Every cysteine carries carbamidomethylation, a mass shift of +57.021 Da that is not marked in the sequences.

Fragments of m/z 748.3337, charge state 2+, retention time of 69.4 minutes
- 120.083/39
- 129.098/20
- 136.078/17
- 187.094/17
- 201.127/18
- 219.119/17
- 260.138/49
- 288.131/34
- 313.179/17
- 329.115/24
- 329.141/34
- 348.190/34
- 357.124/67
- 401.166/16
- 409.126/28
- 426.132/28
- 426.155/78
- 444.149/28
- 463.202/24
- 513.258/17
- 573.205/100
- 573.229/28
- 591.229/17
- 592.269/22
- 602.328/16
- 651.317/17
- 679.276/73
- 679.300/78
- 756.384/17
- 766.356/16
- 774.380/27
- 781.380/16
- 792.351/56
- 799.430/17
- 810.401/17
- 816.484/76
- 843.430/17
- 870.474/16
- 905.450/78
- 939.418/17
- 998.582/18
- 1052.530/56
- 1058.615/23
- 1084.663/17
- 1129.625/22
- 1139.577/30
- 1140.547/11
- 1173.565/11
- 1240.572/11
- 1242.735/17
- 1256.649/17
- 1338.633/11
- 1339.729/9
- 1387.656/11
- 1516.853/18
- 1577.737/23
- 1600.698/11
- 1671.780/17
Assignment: CN[-17.0265]VSFLLSEDGSGK
Est. probability: 0.40
Alternatives: another sequence or form (confidence 0.60)
Measured neutral mass: 1494.653 Da
Peak annotations: b5-H2O 573.205 | y7 679.300 | y9 905.450 | b3 357.124 | y10 1052.530 | F immonium 120.083 | y4 348.190 | y11 1139.577 | b4 444.149 | b5 591.229

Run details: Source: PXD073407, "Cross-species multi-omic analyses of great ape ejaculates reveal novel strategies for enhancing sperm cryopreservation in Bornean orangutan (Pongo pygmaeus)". Species in the dataset: Pan troglodytes and Pongo pygmaeus. Recorded for this sample: material: sperm cells. Enzyme: trypsin. Source instrument: Orbitrap Fusion.